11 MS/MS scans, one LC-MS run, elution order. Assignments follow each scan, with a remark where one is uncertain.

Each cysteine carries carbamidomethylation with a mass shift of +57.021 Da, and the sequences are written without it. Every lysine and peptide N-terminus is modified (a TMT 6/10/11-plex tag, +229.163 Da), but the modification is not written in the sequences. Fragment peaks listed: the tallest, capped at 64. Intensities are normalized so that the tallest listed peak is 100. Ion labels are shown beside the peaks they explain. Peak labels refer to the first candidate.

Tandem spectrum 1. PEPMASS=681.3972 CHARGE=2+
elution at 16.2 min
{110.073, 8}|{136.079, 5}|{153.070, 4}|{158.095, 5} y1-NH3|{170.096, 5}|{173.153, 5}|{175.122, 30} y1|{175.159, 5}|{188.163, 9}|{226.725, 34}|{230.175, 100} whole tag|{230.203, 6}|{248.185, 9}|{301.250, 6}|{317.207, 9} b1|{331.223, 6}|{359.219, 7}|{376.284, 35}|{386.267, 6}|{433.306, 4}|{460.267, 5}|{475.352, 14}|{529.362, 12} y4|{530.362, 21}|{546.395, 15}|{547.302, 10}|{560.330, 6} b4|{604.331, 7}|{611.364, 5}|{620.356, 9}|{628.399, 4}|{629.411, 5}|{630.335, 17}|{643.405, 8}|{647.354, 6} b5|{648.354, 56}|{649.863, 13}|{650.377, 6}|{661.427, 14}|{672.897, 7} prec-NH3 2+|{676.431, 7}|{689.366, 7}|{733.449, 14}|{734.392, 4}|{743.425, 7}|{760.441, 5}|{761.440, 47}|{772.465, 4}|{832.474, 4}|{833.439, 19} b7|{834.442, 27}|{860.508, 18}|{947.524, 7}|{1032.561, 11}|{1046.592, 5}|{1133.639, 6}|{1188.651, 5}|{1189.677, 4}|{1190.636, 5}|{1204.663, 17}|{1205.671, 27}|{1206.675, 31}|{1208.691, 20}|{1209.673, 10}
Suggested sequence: SSGVSADILQR
Est. probability: 0.85
Share of listed intensity explained: 23%
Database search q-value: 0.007
Neutral mass: 1360.780 Da

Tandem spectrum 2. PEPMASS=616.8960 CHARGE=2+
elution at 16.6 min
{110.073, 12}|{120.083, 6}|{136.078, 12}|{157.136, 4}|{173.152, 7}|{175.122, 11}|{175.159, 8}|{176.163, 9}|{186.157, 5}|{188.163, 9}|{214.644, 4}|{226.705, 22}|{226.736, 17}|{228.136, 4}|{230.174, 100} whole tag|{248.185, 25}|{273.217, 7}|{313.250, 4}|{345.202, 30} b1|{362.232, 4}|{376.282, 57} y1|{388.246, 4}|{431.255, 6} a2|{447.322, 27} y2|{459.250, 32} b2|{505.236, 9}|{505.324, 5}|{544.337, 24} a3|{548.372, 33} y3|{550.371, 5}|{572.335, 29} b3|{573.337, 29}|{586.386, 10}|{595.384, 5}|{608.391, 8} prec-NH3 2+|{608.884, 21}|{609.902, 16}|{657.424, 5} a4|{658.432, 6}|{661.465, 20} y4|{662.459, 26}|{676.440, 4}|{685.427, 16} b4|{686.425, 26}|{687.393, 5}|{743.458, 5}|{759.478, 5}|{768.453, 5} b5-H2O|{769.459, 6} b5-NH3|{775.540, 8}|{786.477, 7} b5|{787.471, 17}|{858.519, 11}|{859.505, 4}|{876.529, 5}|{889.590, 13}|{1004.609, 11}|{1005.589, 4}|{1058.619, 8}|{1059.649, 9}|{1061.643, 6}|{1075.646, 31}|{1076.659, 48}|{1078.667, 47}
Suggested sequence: DNIITAK
Est. probability: 0.95
Share of listed intensity explained: 41%
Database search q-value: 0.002
Neutral mass: 1231.777 Da

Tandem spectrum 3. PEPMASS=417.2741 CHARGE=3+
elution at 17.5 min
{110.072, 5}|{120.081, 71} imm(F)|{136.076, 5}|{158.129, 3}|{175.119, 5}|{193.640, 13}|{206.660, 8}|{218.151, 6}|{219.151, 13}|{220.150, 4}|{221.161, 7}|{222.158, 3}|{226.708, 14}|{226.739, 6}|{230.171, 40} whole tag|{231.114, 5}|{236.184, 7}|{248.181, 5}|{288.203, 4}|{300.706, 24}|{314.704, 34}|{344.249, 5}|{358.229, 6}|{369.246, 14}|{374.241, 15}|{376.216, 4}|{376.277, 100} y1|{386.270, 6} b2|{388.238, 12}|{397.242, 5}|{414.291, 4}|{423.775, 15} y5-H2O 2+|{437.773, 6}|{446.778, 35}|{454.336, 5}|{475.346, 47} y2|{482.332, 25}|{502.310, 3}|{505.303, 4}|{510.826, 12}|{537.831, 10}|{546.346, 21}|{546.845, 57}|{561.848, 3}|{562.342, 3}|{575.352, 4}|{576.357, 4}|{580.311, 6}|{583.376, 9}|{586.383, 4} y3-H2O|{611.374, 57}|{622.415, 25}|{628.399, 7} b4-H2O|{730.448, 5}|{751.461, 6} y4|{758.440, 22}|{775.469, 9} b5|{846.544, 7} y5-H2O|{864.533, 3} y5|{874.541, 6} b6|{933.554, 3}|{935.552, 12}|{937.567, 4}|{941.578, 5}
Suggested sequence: GVLFEVK
Est. probability: 0.55
Alternative assignments: IVGFEVK, probability 0.10
More than one sequence is compatible with the scan.
Neutral mass: 1248.800 Da

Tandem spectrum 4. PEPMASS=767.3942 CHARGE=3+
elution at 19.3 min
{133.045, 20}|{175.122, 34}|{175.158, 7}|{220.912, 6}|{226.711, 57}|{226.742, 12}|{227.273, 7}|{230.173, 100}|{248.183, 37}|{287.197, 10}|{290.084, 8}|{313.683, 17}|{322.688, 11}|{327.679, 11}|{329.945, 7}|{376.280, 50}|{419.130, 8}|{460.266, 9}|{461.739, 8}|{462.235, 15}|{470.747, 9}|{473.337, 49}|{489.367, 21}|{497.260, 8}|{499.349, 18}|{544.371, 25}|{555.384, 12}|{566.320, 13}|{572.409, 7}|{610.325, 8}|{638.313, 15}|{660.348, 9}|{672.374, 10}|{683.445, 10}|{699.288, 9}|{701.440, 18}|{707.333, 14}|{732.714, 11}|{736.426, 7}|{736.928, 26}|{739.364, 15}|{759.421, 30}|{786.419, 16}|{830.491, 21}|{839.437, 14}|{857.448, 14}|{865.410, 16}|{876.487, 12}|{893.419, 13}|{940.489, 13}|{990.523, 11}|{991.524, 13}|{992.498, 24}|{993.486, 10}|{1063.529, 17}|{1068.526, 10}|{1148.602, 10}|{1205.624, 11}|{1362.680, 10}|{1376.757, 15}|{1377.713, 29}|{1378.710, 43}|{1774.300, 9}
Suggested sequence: unassigned
Neutral mass: 2299.161 Da

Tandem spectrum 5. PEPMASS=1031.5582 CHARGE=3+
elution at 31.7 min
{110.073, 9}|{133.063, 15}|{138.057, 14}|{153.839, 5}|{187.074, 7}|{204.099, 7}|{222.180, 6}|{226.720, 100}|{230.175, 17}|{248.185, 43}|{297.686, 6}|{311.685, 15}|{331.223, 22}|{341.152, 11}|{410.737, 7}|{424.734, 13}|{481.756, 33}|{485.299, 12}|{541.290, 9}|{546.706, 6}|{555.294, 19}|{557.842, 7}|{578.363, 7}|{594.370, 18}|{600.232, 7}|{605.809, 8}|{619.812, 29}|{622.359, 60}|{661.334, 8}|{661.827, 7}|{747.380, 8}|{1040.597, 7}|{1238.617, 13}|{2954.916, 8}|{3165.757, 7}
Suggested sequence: unidentified
Neutral mass: 3091.653 Da

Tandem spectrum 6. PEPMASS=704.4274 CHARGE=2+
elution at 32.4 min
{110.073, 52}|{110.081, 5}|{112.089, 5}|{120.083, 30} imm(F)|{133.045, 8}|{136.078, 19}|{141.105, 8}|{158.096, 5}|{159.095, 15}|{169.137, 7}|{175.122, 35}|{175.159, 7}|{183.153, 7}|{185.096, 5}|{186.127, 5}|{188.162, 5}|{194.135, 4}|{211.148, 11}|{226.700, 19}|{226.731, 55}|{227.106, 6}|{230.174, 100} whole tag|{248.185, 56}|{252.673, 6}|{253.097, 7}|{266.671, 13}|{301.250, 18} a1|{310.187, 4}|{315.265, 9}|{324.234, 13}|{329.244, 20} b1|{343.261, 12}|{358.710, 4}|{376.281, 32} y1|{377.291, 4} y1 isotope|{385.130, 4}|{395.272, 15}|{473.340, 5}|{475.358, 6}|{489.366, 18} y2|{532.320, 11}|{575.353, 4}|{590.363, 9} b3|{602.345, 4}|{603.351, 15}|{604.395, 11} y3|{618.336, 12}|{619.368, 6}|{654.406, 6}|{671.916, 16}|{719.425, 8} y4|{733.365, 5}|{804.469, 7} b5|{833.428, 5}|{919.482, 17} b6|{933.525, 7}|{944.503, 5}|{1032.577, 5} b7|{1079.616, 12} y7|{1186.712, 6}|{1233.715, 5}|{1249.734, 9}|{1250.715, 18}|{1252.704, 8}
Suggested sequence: VFNVDDLK
Est. probability: 0.90
Share of listed intensity explained: 34%
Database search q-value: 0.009
Neutral mass: 1406.840 Da

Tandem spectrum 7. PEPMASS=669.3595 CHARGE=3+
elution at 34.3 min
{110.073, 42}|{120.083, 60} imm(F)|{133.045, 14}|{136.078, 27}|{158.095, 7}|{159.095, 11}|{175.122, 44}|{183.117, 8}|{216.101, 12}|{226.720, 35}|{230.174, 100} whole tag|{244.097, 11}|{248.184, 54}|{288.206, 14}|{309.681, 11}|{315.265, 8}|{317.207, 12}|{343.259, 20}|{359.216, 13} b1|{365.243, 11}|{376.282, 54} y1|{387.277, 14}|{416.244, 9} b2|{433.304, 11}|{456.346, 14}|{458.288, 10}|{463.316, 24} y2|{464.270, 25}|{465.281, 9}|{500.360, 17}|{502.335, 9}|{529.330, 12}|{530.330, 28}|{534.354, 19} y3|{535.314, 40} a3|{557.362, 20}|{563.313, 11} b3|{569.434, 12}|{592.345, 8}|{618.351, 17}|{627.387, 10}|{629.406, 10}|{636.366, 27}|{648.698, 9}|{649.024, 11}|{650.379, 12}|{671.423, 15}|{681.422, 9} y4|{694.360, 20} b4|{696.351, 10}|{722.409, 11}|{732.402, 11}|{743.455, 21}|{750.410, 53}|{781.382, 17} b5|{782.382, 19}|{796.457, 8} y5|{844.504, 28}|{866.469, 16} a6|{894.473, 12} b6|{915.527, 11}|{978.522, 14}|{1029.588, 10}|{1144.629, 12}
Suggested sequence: EGFMSITSQDFASK
Est. probability: 0.99
Share of listed intensity explained: 33%
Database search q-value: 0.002
Neutral mass: 2005.057 Da
Likely interfering peptide: SFATNLDNATNELVIR, 3+, precursor 669.71. Ions: y1 (175.122) | y2 (288.206) | y3 (387.277) | y4 (500.360) | y5 (629.406) | b4 (636.366) | y6 (743.455) | b5 (750.410) | y7 (844.504) | b7 (978.522) | y9 (1029.588) | y10 (1144.629)

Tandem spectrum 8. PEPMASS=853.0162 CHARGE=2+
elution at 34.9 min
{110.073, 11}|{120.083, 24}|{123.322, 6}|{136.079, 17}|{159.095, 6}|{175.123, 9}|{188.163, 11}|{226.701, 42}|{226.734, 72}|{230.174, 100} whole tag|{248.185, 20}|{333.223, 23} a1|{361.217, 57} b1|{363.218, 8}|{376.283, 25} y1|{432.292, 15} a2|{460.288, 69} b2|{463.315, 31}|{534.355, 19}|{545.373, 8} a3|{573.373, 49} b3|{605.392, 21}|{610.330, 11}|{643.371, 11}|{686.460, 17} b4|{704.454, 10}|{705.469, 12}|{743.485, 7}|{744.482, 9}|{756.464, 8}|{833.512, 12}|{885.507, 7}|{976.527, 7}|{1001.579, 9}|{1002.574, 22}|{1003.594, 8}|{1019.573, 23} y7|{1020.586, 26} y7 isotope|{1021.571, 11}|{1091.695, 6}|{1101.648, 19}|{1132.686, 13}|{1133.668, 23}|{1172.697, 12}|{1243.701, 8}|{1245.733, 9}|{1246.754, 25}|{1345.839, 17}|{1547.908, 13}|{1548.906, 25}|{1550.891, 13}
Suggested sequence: MVLLEESQGLK
Est. probability: 0.90
Share of listed intensity explained: 40%
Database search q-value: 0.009
Neutral mass: 1704.018 Da

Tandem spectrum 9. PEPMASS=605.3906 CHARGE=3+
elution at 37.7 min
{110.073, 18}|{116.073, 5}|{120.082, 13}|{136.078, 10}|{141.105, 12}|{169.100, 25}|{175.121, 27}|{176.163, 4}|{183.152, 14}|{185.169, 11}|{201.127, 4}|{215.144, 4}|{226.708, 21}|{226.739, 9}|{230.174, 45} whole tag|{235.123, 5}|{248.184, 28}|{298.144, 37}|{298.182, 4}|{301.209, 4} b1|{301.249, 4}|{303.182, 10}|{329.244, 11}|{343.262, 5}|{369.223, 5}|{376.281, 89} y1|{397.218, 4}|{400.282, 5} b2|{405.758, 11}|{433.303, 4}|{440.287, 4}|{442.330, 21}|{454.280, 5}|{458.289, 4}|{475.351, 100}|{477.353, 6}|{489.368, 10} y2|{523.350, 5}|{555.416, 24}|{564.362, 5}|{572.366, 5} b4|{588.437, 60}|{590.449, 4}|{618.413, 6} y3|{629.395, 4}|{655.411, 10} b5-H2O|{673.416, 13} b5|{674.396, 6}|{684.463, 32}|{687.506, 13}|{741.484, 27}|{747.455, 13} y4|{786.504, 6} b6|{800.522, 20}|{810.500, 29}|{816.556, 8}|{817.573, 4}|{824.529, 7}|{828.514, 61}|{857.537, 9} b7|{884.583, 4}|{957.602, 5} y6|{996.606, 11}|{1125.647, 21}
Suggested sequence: AVATTLAPLEEIK
Est. probability: 0.90
Share of listed intensity explained: 22%
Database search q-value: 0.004
Neutral mass: 1813.150 Da

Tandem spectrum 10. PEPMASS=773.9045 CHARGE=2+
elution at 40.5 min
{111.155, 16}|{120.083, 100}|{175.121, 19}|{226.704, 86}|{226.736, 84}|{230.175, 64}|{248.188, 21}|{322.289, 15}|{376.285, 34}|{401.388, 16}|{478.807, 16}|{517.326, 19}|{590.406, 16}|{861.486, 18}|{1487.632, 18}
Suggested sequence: unidentified
Neutral mass: 1545.794 Da

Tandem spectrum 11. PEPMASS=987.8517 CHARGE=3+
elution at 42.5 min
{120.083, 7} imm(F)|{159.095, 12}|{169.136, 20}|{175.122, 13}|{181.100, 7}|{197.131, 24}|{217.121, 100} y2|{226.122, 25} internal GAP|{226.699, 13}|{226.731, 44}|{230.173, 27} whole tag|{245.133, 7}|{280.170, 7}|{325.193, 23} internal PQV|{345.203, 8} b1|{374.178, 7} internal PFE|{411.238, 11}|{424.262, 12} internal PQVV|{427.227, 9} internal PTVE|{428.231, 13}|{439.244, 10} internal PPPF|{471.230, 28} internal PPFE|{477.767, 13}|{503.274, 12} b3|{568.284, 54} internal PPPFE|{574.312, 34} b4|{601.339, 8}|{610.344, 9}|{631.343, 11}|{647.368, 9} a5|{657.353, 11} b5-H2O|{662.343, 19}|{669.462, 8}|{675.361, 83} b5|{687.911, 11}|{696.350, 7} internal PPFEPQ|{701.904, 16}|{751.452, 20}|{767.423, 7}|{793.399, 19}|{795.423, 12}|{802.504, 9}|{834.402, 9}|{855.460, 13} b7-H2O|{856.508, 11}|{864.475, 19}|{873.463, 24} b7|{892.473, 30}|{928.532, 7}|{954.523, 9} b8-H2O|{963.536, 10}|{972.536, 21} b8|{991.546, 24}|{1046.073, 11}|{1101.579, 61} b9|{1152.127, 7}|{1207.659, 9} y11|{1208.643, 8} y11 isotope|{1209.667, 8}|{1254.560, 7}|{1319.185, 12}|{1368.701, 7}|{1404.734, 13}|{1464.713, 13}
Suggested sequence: DSAATPTVEPVVDDGAPPPFEPQVVPT
Est. probability: 0.90
Share of listed intensity explained: 54%
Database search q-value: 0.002
Protein match: ATP-dependent zinc metalloprotease FTSH 3, mitochondrial (FTSH3, Q84WU8)
Organism: Arabidopsis thaliana
Neutral mass: 2960.533 Da

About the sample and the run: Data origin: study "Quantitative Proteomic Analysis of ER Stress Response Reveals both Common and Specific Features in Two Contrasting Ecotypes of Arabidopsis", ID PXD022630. The analysed material came from Arabidopsis thaliana. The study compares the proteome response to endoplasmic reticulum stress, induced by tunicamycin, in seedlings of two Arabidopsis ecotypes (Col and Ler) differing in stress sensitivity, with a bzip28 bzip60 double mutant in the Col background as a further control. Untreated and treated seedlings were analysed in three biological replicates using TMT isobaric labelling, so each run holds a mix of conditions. Recorded for this sample: material: whole seedlings. The proteins had been digested by trypsin. Fragment spectra were generated by HCD and measured on Q Exactive.